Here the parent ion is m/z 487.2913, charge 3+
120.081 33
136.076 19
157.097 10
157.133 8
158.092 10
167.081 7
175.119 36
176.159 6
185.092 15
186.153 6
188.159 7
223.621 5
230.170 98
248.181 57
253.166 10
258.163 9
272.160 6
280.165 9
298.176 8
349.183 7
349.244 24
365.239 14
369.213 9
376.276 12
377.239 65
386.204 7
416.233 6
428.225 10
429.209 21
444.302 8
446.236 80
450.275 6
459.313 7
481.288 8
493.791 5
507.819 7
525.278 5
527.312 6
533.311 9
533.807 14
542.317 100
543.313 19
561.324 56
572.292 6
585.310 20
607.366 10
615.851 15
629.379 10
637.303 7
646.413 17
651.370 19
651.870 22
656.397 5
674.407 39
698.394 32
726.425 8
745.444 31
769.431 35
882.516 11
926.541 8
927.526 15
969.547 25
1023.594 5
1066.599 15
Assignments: 175.119: y1, 349.183: y3, 446.236: y4, 223.621: y4(2+), 450.275: y8(2+), 493.791: y9(2+), 542.317: y10(2+), 377.239: b1, 561.324: b3, 674.407: b4, 745.444: b5, 507.819: b7(2+), 158.092: y1-17, 428.225: y4-18, 429.209: y4-17, 585.310: y5-17, 698.394: y6-17, 769.431: y7-17, 882.516: y8-17, 969.547: y9-17, 1066.599: y10-17, 533.311: y10-18(2+), 533.807: y10-17(2+), 543.313: b3-18, 656.397: b4-18, 349.244: a1, 646.413: a4, 481.288: precursor-18(3+), 157.097: int. PS-28, 167.081: int. PS-18, 185.092: int. PS, 272.160: int. SLA, 280.165: int. PSL-18, 298.176: int. PSL, 369.213: int. PSLA, 120.081: imm. F, 230.170: whole tag
ID: [+229.1629]-FPSLALRPSSR
Confidence: confident, 99%
Mods: a TMT 6/10/11-plex tag on the N-terminus
Elemental formula: C63[13C]4H111N18[15N]O17
Monoisotopic mass: 1458.8510 Da
Intensity explained: 75%
Cleavages seen: 8 of 10
Source protein: Phosphatidylinositol 4,5-bisphosphate 5-phosphatase A (Inpp5j, Q9JMC1)
Position in protein: 889-899
Organism: Rattus norvegicus
Measured neutral mass: 1458.852 Da

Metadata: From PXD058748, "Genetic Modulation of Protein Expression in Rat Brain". organism=Rattus norvegicus. Recorded for this sample: material: whole brain. Protein digestion was performed with trypsin. These are HCD spectra acquired on Orbitrap Fusion.